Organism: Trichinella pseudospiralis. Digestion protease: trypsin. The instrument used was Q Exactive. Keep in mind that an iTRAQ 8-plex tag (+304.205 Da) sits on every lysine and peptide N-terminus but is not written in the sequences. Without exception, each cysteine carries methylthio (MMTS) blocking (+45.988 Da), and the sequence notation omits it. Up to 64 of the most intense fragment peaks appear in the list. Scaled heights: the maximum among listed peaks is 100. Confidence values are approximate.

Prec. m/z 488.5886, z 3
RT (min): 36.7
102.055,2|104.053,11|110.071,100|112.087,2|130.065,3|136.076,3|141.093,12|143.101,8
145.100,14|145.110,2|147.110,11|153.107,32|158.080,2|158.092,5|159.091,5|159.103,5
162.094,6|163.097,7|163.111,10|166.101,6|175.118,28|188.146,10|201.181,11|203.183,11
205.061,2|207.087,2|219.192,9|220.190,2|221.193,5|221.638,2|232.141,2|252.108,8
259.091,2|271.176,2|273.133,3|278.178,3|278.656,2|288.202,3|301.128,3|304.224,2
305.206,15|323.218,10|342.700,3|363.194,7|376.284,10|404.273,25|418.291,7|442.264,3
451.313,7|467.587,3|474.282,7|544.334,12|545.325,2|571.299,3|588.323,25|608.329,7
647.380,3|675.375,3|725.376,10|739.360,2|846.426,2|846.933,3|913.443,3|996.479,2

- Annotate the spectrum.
  110.071 Imm-H; 175.118 y(1); 588.323 y(4); 544.334 b(3)-CH4SO; 104.053 Imm-M; 725.376 y(5); 376.284 a(1); 252.108 internal HN; 363.194 y(5)^2; 474.282 y(3); 158.092 y(1)-NH3; 159.091 Imm-W; 913.443 y(7); 571.299 y(4)-NH3; 273.133 internal NW-CO; 675.375 b(4)-CH4SO; 288.202 y(2); 301.128 internal NW; 271.176 y(2)-NH3; 996.479 y(8)-CH4SO; 205.061 internal M[Oxidation]G; 112.087 Imm-R-NH3

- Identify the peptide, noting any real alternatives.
  VM[Oxidation]GMHNWIR
Confidence: very strong, 98%

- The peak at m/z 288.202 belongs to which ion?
  Peak m/z 288.202 -> y(2): the last 2 residues (IR), charge 1+.

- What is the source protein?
  Poly(U)-specific endoribonuclease-like protein (K02A11.3, A0A0V1FY42), residues 192 to 200.

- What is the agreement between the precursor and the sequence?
  By calculation the m/z is 488.5899, which means an error of -2.8 ppm.

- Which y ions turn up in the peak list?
  y1, y2, y3, y4, y5 and y7.